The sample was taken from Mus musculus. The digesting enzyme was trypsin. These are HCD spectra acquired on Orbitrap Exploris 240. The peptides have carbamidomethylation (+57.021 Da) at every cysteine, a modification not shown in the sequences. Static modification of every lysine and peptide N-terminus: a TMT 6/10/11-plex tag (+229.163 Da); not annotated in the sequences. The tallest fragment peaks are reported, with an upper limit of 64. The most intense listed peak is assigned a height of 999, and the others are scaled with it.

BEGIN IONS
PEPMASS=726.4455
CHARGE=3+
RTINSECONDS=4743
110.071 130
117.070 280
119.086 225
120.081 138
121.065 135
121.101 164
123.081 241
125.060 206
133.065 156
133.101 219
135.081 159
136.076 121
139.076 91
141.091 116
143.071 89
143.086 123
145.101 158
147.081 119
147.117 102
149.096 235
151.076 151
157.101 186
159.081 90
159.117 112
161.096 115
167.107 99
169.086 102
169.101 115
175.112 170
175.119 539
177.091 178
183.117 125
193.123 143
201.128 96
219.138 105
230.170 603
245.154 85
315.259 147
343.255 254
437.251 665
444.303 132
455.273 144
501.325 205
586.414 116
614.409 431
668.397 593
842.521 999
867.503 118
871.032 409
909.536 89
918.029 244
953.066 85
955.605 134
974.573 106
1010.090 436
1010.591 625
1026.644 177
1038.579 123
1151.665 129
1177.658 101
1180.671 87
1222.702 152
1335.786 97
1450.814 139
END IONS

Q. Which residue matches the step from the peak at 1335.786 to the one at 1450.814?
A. Subtraction gives 115.028, which matches the residue mass of aspartate (D) (115.027).

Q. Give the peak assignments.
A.
| m/z | ion |
|---|---|
| 175.12 | y1 +R |
| 437.25 | y3 +YV |
| 909.54 | y5 +KD |
| 455.27 | y5++ |
| 1038.58 | y6 +E |
| 1151.67 | y7 +L |
| 1222.70 | y8 +A |
| 1335.79 | y9 +L |
| 668.40 | y9++ |
| 1450.81 | y10 +D |
| 867.50 | y13++ +GLL |
| 918.03 | y14++ +T |
| 343.26 | b1 +L |
| 444.30 | b2 +T |
| 501.33 | b3 +G |
| 614.41 | b4 +L |
| 842.52 | b6 +LD |
| 955.61 | b7 +L |
| 1026.64 | b8 +A |
| 871.03 | b12++ |
| 315.26 | a1 |
| 586.41 | a4 |
| 136.08 | imm(Y) |
| 230.17 | intact tag |

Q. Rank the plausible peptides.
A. LTGLLDLALEKDYVR, 99%

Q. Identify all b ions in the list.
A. b1, b2, b3, b4, b6, b7, b8 and b12.

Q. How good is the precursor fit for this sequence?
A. From the calculated m/z, 726.4364, an error of +12.6 ppm follows.